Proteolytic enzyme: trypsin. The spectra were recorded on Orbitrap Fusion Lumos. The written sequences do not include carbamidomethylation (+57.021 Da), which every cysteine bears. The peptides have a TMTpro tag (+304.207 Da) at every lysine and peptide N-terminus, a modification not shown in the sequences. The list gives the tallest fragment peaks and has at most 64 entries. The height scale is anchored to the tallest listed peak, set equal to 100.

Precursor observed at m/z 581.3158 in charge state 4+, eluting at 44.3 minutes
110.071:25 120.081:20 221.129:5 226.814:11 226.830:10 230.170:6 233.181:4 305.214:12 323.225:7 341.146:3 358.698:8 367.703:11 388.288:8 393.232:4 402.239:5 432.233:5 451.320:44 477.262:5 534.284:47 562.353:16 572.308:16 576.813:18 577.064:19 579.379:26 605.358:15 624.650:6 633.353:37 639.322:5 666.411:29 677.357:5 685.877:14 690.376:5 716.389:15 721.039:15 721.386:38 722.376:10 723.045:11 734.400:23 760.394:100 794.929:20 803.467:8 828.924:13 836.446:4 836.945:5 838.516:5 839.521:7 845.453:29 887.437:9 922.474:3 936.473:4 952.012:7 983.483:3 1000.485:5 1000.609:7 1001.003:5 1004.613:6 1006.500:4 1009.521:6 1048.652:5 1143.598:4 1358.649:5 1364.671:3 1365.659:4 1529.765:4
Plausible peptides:
#1 S[Formyl]GGVTFAARPQDHSQK	90%
Modified residues: formylation on S1
Elemental formula: C88[13C]14H162N26[15N]4O31
Intensity explained: 72%
Stretches of unproven order: F6-A7, A8-R9, P10-D12
Assignments: 110.07 immonium H, 120.08 immonium F, 305.21 whole tag, 341.15 int PQD, 393.23 y4-18^2, 402.24 y4^2, 451.32 y1, 477.26 b2, 534.28 b3, 562.35 y2-17, 572.31 y7^2, 576.81 prec-18^4, 577.06 prec-17^4, 579.38 y2, 605.36 a4, 624.65 b15^3, 633.35 b4, 666.41 y3, 677.36 y9-17^2, 685.88 y9^2, 716.39 b5-18, 734.40 b5, 760.39 b12^2, 794.93 y11^2, 803.47 y4, 828.92 b13^2, 836.45 y12-18^2, 836.95 y12-17^2, 845.45 y12^2, 936.47 b15^2, 952.01 y15^2, 1143.60 y7